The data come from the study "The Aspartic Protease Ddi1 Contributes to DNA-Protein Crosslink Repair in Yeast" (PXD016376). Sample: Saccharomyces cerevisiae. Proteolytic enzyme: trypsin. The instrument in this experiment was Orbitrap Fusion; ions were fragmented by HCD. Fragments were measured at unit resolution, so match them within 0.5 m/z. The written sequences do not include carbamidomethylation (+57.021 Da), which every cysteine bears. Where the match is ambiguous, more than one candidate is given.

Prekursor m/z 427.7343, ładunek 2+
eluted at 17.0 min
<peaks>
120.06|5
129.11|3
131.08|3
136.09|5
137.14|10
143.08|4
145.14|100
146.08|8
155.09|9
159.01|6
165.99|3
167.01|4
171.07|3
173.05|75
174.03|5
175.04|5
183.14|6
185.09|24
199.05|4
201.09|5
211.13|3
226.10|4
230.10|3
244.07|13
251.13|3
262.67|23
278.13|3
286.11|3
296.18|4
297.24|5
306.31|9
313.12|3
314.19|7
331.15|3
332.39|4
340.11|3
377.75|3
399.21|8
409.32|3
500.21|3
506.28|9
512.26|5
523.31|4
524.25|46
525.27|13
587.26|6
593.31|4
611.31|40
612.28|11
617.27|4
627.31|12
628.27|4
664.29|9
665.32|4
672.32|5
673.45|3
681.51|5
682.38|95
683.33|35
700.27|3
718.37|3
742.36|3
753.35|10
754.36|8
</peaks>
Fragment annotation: a2 at 145.14, y6 at 682.38, b2 at 173.05, y4 at 524.25, y5 at 611.31, y6 isotope at 683.33, y1 at 185.09, y4++ at 262.67, y4 isotope at 525.27, b3 at 244.07, y5 isotope at 612.28, y7 at 753.35, y4-H2O at 506.28, b2-H2O at 155.09, y5++ at 306.31, y6-H2O at 664.29, y2 at 314.19, y2-H2O at 296.18, b3-H2O at 226.10, b6-H2O at 523.31, y5-H2O at 593.31, b4-H2O at 313.12, b4 at 331.15
Leading candidate: TAASPIER[Label:13C(6)15N(4)]
Est. probability: 99%
Molecular formula: C29[13C]6H61N7[15N]4O13 | Bonds covered: 6 of 7 | Residues whose order the peaks leave open: P5-I6